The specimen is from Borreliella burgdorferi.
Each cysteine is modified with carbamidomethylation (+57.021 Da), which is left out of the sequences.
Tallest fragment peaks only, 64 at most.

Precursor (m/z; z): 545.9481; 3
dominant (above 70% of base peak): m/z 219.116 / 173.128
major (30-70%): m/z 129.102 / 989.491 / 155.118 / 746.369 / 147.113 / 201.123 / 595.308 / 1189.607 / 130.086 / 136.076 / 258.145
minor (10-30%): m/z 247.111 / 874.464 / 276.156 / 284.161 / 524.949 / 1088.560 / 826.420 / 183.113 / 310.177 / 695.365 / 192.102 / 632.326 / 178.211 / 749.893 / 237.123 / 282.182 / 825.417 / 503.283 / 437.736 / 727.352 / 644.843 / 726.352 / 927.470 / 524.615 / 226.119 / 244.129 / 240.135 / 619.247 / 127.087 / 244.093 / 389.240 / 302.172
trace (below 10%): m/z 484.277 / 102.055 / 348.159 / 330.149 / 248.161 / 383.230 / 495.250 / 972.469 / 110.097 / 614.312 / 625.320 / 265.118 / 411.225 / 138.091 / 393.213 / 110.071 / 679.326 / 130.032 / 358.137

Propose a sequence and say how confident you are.
1) M[Oxidation]VTVTVDKNENLEK (prob. 0.99)

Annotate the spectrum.
mz,ion
219.116,a2+
173.128,internal-VT-CO
129.102,y1-H2O+
989.491,y8+
746.369,y6+
147.113,y1+
201.123,internal-VT
595.308,y10++
1189.607,y10+
130.086,y1-NH3+
258.145,y2-H2O+
247.111,b2+
874.464,y7+
276.156,y2+
284.161,b3-CH4SO+
524.949,p-CH4SO+++ 13C
1088.560,y9+
183.113,b2-CH4SO+
695.365,y12++
632.326,y5+
503.283,y4+
437.736,y7++
644.843,y11++
524.615,p-CH4SO+++
244.129,internal-DK
244.093,internal-NE
389.240,y3+
302.172,internal-TVT
484.277,b5-CH4SO+
102.055,imm(E)
348.159,b3+
330.149,b3-H2O+
383.230,b4-CH4SO+
495.250,y8++
972.469,y8-NH3+
614.312,y5-H2O+
358.137,internal-NEN

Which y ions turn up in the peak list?
y1, y2, y3, y4, y5, y6, y7, y8, y9, y10, y11 and y12.

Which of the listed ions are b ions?
b2 and b3.

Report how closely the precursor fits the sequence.
The calculated m/z equals 545.9468; accordingly, the error equals +2.4 ppm.